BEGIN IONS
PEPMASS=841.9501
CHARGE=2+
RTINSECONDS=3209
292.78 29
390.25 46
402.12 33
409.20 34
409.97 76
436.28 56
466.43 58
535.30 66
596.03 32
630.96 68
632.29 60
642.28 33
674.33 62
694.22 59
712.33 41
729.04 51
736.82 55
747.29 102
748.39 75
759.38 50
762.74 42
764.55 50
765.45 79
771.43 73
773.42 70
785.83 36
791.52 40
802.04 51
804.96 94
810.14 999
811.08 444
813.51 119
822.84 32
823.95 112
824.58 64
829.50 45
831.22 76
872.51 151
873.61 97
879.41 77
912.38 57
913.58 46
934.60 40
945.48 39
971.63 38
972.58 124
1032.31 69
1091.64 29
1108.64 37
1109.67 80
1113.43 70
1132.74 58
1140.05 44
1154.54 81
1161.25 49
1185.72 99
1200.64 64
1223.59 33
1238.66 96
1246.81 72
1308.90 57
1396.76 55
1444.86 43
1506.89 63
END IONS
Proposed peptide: LNM(+15.99)AEHVTEAAVIIR [firm, 98%]
Modified residues: oxidation on M3 | Molecular formula: C72H123N21O23S | Error: +2.1 ppm | Explained intensity: 12% | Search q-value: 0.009 | Protein match: Surfactin synthase subunit 2 (srfAB, Q04747) | Protein's organism: Bacillus subtilis
Ion assignments:
y6 642.28
b6-H2O 694.22
b6 712.33
y7 771.43
y8 872.51
y8 M+1 873.61
b8 912.38
y9 971.63
y10-NH3 1091.64
y10 1108.64

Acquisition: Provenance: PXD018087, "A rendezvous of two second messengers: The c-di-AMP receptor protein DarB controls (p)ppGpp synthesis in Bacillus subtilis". The analysed material came from Bacillus subtilis subsp. subtilis str. 168. Sample details: strain: 168; material: affinity pull-down eluate; extract: SDS-PAGE gel band, in-gel trypsin digest. Cleavage enzyme: trypsin. The fragmentation method was CID. Fragments were measured at unit resolution, so match them within 0.5 m/z.